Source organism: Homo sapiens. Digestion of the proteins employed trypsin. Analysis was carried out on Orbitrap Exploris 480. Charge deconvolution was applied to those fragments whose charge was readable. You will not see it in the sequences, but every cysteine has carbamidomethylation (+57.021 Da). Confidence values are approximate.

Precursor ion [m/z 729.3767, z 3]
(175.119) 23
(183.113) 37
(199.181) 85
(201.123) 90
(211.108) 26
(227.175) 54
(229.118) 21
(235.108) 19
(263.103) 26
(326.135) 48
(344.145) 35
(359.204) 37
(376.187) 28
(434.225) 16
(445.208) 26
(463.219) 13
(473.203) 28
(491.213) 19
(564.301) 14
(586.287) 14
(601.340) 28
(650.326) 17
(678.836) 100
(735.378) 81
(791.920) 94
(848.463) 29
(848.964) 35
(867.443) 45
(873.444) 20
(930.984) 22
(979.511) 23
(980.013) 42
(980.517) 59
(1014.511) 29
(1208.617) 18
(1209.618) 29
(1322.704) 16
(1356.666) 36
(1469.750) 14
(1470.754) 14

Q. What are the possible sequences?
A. EVDFILLGGDLFHENKPSR
How sure: 0.99

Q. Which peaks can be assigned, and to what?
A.
175.119,y1
359.204,y3
601.340,y5
867.443,y7
434.225,y7²⁺
1014.511,y8
564.301,y9²⁺
650.326,y11²⁺
1356.666,y12
678.836,y12²⁺
1469.750,y13
735.378,y13²⁺
791.920,y14²⁺
848.463,y15²⁺
979.511,y17²⁺
229.118,b2
344.145,b3
491.213,b4
211.108,b2-H2O
326.135,b3-H2O
473.203,b4-H2O
586.287,b5-H2O
201.123,a2
463.219,a4
199.181,IL-CO internal
227.175,IL internal
235.108,DF-CO internal
263.103,DF internal
376.187,DFI internal
848.964,y15²⁺ M+1
980.013,y17²⁺ M+1
980.517,y17²⁺ M+2
1470.754,y13 M+1

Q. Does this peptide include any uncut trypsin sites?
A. None present.

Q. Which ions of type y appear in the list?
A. y1, y3, y5, y7, y8, y9, y11, y12, y13, y14, y15 and y17.

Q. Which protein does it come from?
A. Double-strand break repair protein MRE11 (MRE11, P49959), residues 51 to 69.

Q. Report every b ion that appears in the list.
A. b2, b3 and b4.